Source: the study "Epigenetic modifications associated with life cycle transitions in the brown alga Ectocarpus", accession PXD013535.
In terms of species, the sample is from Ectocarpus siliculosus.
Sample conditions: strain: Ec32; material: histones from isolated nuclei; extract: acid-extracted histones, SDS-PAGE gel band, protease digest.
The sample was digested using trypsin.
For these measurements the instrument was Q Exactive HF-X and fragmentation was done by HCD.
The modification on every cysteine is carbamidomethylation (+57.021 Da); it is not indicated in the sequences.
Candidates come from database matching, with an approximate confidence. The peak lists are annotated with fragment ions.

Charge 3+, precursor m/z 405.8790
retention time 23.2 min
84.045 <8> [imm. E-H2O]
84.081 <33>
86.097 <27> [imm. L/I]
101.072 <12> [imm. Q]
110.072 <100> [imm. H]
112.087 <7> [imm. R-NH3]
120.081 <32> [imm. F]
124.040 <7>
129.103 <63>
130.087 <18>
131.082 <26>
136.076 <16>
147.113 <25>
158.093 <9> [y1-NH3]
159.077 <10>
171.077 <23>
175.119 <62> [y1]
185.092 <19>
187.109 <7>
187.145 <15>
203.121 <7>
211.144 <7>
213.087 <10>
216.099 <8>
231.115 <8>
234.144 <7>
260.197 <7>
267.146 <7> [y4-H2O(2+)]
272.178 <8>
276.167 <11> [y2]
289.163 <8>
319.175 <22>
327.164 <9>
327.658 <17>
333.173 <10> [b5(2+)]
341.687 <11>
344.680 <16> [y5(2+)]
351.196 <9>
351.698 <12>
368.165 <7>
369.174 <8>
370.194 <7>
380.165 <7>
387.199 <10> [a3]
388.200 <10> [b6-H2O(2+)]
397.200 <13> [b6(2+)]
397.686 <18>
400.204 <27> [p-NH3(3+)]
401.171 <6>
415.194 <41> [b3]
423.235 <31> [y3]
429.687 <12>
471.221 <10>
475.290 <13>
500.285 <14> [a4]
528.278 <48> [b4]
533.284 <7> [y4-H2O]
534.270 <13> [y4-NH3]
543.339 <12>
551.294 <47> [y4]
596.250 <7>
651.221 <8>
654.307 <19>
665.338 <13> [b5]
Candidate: REELHQFTR 99%
Mods: none; Precursor error: -0.4 ppm; Species: Ectocarpus siliculosus; Measured neutral mass: 1214.615 Da